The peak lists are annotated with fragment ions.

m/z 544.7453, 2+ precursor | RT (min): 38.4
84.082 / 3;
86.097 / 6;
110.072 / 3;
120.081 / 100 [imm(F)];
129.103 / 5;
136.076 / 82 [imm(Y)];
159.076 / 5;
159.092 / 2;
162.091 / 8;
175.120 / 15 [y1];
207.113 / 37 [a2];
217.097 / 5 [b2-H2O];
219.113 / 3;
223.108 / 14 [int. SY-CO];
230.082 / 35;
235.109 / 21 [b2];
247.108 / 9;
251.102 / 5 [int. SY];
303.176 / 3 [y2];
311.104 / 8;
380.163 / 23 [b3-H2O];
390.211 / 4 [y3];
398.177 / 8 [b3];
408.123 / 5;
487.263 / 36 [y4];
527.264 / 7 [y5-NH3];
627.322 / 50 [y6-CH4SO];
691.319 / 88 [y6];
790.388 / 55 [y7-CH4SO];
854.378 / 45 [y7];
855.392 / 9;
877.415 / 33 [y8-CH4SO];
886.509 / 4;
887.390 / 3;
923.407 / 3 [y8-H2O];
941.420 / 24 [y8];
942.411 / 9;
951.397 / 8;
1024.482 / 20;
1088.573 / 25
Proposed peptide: FSYM(+15.99)GPSQR (99%)
Chemical formula: C47H69N13O15S
Monoisotopic mass: 1087.4757 Da
Taxon: Homo sapiens
Measured neutral mass: 1087.476 Da

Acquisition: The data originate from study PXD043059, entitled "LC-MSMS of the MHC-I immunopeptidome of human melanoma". Source species: Homo sapiens. The sample: extract: MHC class I immunoprecipitated peptides. Protease digestion: not performed. Acquisition was done on orbitrap.